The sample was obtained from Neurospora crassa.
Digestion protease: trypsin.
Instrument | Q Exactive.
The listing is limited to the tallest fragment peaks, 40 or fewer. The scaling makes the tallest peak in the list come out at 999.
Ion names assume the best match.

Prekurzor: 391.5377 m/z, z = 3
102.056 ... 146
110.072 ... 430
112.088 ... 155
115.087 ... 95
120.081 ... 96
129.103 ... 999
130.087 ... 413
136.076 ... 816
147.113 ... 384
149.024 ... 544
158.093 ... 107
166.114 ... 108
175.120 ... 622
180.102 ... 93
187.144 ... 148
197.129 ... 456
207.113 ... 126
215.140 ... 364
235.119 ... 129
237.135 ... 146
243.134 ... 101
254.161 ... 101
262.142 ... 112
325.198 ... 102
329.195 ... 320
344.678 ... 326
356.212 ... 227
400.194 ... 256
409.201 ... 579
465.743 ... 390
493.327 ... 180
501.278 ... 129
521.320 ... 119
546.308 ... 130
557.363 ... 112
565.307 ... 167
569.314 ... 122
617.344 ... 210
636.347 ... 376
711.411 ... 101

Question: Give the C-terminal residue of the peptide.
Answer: Arginine, R.

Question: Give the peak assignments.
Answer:
* 102.056 = a1
* 112.088 = imm R-17
* 158.093 = y1-17
* 166.114 = y2^2
* 175.120 = y1
* 215.140 = a2
* 243.134 = b2
* 344.678 = y5^2
* 400.194 = y6-18^2
* 409.201 = y6^2
* 465.743 = y7^2

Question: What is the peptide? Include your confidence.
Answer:
- ELLENNERR, 99%

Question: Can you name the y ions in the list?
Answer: y1, y2, y5, y6 and y7.

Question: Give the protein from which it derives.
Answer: Nonsense-mediated mRNA decay protein (NCU01939, Q7SDN4), residues 605 to 613.

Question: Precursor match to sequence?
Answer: The error is -2.8 ppm relative to the theoretical m/z of 391.5388.